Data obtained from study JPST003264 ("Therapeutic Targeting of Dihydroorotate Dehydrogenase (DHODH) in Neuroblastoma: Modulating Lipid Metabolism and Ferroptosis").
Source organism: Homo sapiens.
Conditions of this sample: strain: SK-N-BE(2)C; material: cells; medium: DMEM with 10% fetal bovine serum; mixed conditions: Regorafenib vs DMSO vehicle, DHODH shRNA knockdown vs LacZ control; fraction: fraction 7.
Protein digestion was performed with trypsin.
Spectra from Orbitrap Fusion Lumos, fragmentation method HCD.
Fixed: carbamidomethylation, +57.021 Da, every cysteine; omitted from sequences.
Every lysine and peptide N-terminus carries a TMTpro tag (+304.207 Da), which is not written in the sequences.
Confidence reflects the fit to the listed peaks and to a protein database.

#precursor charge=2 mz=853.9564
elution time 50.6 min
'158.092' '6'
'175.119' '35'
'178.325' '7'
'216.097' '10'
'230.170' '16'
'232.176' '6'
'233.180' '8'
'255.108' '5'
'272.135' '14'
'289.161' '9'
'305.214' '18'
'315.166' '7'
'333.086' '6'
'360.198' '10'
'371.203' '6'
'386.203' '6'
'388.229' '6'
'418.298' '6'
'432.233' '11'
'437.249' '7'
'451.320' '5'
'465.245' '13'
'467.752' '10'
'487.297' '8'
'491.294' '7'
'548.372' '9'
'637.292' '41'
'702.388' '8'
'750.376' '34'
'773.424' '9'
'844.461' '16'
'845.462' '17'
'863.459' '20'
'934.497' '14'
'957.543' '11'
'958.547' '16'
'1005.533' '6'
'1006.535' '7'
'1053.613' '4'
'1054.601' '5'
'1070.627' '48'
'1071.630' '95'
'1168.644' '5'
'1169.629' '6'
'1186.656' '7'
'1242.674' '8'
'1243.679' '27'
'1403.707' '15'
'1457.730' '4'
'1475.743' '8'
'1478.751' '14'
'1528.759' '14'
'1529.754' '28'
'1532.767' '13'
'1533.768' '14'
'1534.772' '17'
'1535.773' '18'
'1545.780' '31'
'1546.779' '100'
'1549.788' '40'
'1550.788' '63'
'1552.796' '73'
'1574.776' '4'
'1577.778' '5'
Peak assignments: y10 (1070.627); b3 (637.292); y1 (175.119); b4 (750.376); b5 (863.459); cleaved tag (305.214); y8 (844.461); y2-NH3 (272.135); b6 (934.497); b1 (465.245); y9 (957.543); y7 (773.424); y2 (289.161); y6 (702.388); y4 (487.297); y12 (1242.674); b7 isotope (1006.535); int. SQV (315.166); a1 (437.249); y3 (388.229); b7 (1005.533); int. ASQV (386.203); y3-NH3 (371.203); y1-NH3 (158.092)
Rank 1: CGDLLAASQVVNR
Confidence: very strong
PTMs: only the fixed ones
Formula: C65[13C]7H124N20[15N]2O23S
Calculated monoisotopic mass: 1705.9106 Da
Precursor mass error: -7.2 ppm
Explained intensity: 32%
Source protein: Nuclear pore complex protein Nup93 (NUP93, Q8N1F7)
Location: 328-340
Taxon: Homo sapiens
Precursor neutral mass: 1705.898 Da